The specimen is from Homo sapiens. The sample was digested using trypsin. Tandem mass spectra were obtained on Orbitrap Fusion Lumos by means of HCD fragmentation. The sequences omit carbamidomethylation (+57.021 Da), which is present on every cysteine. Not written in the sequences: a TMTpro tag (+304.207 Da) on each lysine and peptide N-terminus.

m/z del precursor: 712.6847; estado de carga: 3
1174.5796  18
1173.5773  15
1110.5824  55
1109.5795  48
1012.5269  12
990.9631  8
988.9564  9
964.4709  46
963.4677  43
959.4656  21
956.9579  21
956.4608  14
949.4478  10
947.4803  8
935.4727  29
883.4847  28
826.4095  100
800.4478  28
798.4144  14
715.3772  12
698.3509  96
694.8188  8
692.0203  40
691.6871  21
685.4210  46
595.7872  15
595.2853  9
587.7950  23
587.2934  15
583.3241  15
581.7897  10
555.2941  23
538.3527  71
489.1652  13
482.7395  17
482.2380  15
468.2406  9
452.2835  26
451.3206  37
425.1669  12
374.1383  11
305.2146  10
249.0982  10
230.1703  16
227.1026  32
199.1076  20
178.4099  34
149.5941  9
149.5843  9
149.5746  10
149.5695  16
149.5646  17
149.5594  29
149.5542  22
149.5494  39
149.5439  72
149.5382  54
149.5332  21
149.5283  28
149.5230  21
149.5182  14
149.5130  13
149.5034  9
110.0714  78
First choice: FMDQHPEM[Oxidation]DFSK
Assignment confidence: almost certain
Runners-up: none in contention
Mods: oxidation on M8
Molecular formula: C82[13C]14H144N18[15N]4O28S2
Calculated monoisotopic mass: 2135.0313 Da
Share of listed intensity explained: 56%
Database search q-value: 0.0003
Protein: Nuclear migration protein nudC (NUDC, Q9Y266)
Residues: 316-327
Taxon: Homo sapiens
Precursor neutral mass: 2135.032 Da
Residues the ladder does not order: P6-E7
Annotation: 451.3206 [y1], 538.3527 [y2], 685.4210 [y3], 800.4478 [y4], 947.4803 [y5], 1173.5773 [y7], 587.2934 [y7++], 452.2835 [b1], 583.3241 [b2], 698.3509 [b3], 826.4095 [b4], 963.4677 [b5], 482.2380 [b5++], 595.2853 [b7++], 883.4847 [y5-CH4SO], 1012.5269 [y6-CH4SO], 1109.5795 [y7-CH4SO], 555.2941 [y7-CH4SO++], 798.4144 [a4], 935.4727 [a5], 374.1383 [int. PEM[Oxidation]], 489.1652 [int. PEM[Oxidation]D], 110.0714 [imm. H], 305.2146 [tag ion], 482.7395 [b5++ iso1], 964.4709 [b5 iso1], 1110.5824 [y7-CH4SO iso1], 1174.5796 [y7 iso1]